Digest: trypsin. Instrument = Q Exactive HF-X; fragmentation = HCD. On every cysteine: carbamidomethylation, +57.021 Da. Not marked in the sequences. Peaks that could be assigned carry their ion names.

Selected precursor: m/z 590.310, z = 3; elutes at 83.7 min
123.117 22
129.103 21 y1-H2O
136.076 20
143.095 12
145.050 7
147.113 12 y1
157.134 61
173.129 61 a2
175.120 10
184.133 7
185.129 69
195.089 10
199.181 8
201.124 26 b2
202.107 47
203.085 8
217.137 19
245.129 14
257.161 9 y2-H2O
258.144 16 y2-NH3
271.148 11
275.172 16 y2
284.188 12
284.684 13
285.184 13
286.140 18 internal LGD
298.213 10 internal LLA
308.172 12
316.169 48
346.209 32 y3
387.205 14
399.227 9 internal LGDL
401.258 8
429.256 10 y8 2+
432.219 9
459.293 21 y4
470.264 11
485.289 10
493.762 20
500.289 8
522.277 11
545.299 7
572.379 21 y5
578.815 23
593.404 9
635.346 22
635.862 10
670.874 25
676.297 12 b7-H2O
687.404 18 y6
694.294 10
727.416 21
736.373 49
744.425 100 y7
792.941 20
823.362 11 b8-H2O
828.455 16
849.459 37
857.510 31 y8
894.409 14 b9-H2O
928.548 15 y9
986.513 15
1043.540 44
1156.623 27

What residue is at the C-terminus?
Lysine, written K.

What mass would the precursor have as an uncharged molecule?
1767.908 Da, where the mass equals 3 times (m/z − 1.00728).

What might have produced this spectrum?
SLTSM[+15.9949]TGFALGDLLAQK
Reliability: firm
Likely also present: IAMLAILGHITAQNFR, 3+, precursor 590.33. Ions: 175.120 -> y1 | 185.129 -> b2 | 316.169 -> b3 | 500.289 -> b5 | 736.373 -> y6 | 849.459 -> y7 | 986.513 -> y8 | 1043.540 -> y9 | 1156.623 -> y10